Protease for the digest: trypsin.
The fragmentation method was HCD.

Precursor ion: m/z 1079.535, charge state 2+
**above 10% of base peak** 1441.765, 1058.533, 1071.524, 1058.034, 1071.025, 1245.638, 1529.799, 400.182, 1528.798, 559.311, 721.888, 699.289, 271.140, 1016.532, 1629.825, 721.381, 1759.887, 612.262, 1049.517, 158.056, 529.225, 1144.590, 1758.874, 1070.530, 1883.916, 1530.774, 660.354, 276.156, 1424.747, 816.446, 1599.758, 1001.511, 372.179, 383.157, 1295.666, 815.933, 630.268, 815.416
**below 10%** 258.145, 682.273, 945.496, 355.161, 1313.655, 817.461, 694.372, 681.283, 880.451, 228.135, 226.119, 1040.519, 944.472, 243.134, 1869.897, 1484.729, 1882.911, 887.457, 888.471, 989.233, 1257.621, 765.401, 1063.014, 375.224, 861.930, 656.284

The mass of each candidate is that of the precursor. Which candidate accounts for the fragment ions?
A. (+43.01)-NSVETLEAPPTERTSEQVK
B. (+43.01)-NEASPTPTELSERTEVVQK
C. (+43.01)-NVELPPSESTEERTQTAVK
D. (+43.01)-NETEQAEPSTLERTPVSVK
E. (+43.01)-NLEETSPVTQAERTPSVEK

The answer is E. How many b and y ions match? 1 for A, 2 for B, 1 for C, 2 for D and 23 for E.

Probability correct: 0.99
Ions assigned: 158.056: b(1), 243.134: internal LE, 258.145: y(2)-H2O, 271.140: b(2), 276.156: y(2), 372.179: internal LEE, 375.224: y(3), 383.157: b(3)-NH3, 400.182: b(3), 529.225: b(4), 559.311: y(5), 612.262: b(5)-H2O, 630.268: b(5), 660.354: y(6), 699.289: b(6)-H2O, 721.381: y(13)^2, 721.888: y(13)^2 iso1, 815.416: y(15)^2, 816.446: y(7), 944.472: y(17)^2, 945.496: y(8), 1016.532: y(9), 1070.530: precursor-H2O^2, 1071.025: precursor-NH3^2, 1071.524: precursor-NH3^2 iso1, 1144.590: y(10), 1245.638: y(11), 1424.747: y(13)-NH3, 1441.765: y(13), 1528.798: y(14), 1529.799: y(14) iso1, 1599.758: b(14), 1629.825: y(15), 1758.874: y(16), 1759.887: y(16) iso1, 1869.897: y(17)-H2O, 1882.911: b(17)